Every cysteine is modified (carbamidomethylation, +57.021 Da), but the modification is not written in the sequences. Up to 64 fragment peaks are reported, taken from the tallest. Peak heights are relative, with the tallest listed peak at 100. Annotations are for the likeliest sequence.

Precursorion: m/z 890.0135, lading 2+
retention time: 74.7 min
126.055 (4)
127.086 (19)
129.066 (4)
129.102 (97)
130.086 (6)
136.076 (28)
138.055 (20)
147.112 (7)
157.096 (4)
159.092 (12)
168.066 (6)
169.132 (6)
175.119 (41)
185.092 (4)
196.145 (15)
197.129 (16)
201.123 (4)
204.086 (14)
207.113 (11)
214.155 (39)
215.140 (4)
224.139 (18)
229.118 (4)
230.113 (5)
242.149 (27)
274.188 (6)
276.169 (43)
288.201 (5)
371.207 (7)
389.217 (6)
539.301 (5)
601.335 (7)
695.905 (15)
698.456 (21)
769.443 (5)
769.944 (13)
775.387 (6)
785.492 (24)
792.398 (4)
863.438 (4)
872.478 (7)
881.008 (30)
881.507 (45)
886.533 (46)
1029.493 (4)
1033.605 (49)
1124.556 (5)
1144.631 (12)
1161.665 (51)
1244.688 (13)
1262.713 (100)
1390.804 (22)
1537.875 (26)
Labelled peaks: 175.119 = y1 +R, 288.201 = y2 +I, 698.456 = y6, 785.492 = y7 +S, 886.533 = y8 +T, 1033.605 = y9 +F, 1161.665 = y10 +Q, 1262.713 = y11 +T, 1390.804 = y12 +K, 695.905 = y12^2+, 1537.875 = y13 +F, 769.443 = y13^2+, 242.149 = b2 +QI, 389.217 = b3 +F, 1144.631 = y10-NH3, 1244.688 = y11-H2O, 224.139 = b2-H2O, 371.207 = b3-H2O, 601.335 = b5-NH3, 214.155 = a2, 881.008 = p-H2O^2+, 881.507 = p-NH3^2+, 157.096 = internal SP-CO, 185.092 = internal SP, 201.123 = internal LS, 230.113 = internal TQ, 276.169 = internal FK
Best hit: QIFKTQFTSPLSLIR
Conf.: 99%
Other possibilities: none
Monoisotopic mass: 1778.0091 Da
Intensity explained: 67%
Bond coverage: 10 of 14
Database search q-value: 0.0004
Source protein: Vitellogenin domain-containing protein (DPMN_192633, A0A9D4BFA6)
Precursor neutral mass: 1778.012 Da
Order taken from the database: Q1-I2, P10-L13

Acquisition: The specimen is from Dreissena polymorpha. The digesting enzyme was trypsin. Spectra from Q Exactive HF.